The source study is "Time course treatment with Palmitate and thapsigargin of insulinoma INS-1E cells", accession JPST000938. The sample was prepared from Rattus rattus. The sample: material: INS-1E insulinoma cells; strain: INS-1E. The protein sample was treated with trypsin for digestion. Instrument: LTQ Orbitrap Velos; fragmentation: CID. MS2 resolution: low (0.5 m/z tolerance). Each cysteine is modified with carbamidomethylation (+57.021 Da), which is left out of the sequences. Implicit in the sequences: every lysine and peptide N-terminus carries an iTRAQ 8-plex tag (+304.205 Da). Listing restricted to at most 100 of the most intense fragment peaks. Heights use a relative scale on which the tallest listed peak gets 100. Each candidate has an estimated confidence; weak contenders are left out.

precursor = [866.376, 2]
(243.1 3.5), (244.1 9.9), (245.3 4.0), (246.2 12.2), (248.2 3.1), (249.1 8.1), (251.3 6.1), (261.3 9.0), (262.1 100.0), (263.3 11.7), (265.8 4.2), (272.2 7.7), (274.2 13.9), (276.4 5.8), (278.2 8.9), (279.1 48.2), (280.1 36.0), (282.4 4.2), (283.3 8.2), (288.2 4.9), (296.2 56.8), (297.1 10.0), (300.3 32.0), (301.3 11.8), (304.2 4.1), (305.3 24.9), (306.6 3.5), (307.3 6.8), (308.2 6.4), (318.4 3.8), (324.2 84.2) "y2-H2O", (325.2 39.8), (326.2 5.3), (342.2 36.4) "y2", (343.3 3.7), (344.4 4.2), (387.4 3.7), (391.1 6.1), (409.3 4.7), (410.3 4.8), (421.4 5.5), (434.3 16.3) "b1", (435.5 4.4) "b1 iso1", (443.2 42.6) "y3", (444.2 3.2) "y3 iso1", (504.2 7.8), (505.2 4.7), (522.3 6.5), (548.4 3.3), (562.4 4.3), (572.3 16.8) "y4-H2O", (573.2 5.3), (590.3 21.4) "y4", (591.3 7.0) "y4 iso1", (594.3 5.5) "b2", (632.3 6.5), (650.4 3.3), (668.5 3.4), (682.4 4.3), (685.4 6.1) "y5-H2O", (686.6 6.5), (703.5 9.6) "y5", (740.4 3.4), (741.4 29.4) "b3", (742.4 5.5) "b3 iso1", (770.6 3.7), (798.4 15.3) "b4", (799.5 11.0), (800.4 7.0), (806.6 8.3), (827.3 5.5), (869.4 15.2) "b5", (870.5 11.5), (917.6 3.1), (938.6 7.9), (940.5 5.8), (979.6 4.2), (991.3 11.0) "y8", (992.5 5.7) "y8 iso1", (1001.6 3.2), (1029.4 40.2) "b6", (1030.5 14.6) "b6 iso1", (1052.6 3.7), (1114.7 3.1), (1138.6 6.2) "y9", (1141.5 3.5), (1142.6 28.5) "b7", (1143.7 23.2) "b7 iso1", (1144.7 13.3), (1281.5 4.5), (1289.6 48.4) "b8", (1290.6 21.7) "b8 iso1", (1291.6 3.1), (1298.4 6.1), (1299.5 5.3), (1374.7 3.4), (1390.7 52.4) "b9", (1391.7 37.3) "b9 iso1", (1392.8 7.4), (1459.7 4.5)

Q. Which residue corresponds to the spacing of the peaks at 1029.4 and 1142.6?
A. The gap equals 113.2 and corresponds to leucine or isoleucine (L/I), which has a residue mass of 113.1.

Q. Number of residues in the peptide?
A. 11 residues long.

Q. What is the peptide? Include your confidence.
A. ECFGACLFTCY, 0.99

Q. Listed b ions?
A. b1, b2, b3, b4, b5, b6, b7, b8 and b9.

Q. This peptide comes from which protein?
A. Clathrin heavy chain 1 (Cltc, P11442, Rattus norvegicus), residues 1564 to 1574.

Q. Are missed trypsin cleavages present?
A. Zero missed sites.